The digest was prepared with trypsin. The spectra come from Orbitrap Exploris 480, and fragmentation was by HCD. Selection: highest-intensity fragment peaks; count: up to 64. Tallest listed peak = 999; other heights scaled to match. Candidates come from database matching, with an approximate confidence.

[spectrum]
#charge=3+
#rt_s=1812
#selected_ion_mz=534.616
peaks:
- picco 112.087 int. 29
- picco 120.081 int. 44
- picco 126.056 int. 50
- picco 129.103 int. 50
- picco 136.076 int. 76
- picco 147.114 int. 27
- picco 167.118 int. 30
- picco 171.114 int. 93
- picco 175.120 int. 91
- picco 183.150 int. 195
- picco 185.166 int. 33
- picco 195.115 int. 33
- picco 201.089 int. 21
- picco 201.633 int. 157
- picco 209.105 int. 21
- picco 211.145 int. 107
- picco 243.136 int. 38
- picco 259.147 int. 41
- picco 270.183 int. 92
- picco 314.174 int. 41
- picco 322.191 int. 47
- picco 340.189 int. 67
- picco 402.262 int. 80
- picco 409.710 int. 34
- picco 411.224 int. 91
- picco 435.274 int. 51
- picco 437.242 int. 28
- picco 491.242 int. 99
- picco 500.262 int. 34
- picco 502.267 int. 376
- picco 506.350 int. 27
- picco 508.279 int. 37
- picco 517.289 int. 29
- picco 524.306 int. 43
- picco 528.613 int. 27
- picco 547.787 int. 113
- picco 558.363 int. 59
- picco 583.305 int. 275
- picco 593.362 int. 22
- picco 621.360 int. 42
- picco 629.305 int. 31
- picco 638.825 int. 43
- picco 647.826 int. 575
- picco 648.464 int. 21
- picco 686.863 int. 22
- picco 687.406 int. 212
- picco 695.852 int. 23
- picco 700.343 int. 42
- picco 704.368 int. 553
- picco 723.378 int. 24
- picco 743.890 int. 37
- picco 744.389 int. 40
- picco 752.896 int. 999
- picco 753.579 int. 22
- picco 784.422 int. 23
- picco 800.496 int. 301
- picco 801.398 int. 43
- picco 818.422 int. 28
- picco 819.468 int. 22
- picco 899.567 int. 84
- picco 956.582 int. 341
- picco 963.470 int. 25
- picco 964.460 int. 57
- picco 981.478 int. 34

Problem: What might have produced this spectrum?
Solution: PPLEAIYTAEDARR
ID confidence: 99%

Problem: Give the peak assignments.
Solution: Imm-R-NH3 112.09 | Imm-Y 136.08 | a2 167.12 | y1 175.12 | int. PL-CO 183.15 | b2 195.12 | int. EA 201.09 | y3++ 201.63 | int. PL 211.15 | int. LE 243.14 | y4++ 259.15 | int. LEA 314.17 | int. PLE 340.19 | y3 402.26 | y7++ 409.71 | int. PLEA 411.22 | b4 437.24 | y8++ 491.24 | y4-NH3 500.26 | y13+++ 502.27 | b5 508.28 | y4 517.29 | prec-H2O+++ 528.61 | y9++ 547.79 | y10++ 583.31 | b6 621.36 | y5-NH3 629.31 | y11-H2O++ 638.83 | y11++ 647.83 | y12-NH3++ 695.85 | y6-NH3 700.34 | y12++ 704.37 | y13-H2O++ 743.89 | y13-NH3++ 744.39 | y13++ 752.90 | b7 784.42 | y7-NH3 801.40 | y7 818.42 | y8-H2O 963.47 | y8-NH3 964.46 | y8 981.48